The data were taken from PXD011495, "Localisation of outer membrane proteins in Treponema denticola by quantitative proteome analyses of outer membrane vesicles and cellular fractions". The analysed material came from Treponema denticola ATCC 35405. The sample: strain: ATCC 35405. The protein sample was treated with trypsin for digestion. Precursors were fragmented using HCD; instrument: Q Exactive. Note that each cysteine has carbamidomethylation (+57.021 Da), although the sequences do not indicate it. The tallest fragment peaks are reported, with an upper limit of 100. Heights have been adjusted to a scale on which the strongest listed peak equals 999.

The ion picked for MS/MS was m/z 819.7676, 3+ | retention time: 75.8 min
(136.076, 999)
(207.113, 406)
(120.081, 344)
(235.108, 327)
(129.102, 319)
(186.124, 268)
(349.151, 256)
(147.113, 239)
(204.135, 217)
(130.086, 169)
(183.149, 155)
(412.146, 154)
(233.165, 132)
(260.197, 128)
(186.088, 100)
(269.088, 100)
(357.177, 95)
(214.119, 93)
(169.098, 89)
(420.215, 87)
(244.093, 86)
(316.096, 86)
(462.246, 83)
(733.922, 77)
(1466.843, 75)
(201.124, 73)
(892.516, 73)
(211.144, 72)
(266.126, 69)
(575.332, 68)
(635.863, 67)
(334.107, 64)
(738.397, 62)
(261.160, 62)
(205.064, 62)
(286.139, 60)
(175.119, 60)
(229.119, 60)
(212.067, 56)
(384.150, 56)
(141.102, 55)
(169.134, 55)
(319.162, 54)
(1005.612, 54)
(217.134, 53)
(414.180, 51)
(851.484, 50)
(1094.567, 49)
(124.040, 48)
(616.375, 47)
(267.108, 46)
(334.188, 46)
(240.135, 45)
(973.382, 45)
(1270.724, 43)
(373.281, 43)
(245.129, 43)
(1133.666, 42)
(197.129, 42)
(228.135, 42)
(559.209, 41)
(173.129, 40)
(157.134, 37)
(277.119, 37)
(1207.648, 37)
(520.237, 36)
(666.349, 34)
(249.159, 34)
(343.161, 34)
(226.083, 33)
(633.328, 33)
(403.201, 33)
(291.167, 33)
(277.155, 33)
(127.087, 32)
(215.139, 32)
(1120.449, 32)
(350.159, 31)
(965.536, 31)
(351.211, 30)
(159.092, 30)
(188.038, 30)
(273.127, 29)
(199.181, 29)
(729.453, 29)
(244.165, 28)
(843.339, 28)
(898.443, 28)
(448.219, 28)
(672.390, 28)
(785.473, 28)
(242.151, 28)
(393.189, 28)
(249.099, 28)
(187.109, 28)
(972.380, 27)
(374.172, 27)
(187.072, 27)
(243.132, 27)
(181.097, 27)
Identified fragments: y1-H2O (129.102), y1-NH3 (130.086), imm. Y (136.076), y1 (147.113), a2 (207.113), b2 (235.108), y2 (260.197), int(VEG) (286.139), int(EGM(+15.99)-H2O) (316.096), int(EGM(+15.99)) (334.107), int(PVH) (334.188), int(NVE) (343.161), b3 (349.151), int(INE) (357.177), y3 (373.281), b4 (448.219), int(PVHQ) (462.246), int(YINE) (520.237), int(PVHQI) (575.332), y5 (616.375), y10 2+ (635.863), y6 (729.453), y12 2+ (733.922), int(PVHQIY) (738.397), y7 (892.516), y9 (1133.666), y10 (1270.724), y12 (1466.843)
Peptide: YANVEGM(+15.99)PLPVHQIYINELIK (confident)
Modifications: oxidation on M7 | Monoisotopic mass: 2456.2774 Da | Backbone bonds with an ion: 12 of 20 | Organism: Treponema denticola | Precursor neutral mass: 2456.281 Da